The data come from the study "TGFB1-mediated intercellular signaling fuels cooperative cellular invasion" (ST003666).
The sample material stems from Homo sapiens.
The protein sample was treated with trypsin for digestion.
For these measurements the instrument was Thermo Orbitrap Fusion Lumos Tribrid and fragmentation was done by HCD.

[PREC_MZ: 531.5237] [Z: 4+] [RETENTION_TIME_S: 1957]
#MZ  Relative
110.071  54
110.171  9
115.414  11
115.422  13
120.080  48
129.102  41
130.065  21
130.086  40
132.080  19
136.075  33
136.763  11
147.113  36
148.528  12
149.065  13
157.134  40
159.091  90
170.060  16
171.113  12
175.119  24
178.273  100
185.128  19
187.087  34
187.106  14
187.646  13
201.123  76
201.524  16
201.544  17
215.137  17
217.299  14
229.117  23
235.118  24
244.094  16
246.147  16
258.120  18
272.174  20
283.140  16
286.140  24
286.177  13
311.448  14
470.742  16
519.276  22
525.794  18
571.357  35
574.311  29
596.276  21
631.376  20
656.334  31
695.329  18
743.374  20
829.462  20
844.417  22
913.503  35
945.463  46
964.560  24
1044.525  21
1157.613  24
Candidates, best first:
#1 LAWLDEHTLVTTSHDASVK, 99%
Mods: none
Elemental formula: C94H147N25O31
Precursor mass error: -1.8 ppm
Explained intensity: 34%
Bonds covered: 9 of 18
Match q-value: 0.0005
Source protein: WD repeat-containing protein 1 (WDR1, O75083)
Species: Homo sapiens
Observed mass: 2122.066 Da
Peptide ends: one end was not made by the enzyme
Stretches of unproven order: L1-A2, W3-T8, D15-V18
Fragment matches:
147.113  y1
519.276  y5
656.334  y6
743.374  y7
844.417  y8
945.463  y9
1044.525  y10
1157.613  y11
185.128  b2
129.102  y1-H2O
130.086  y1-NH3
157.134  a2
110.071  immonium H
159.091  immonium W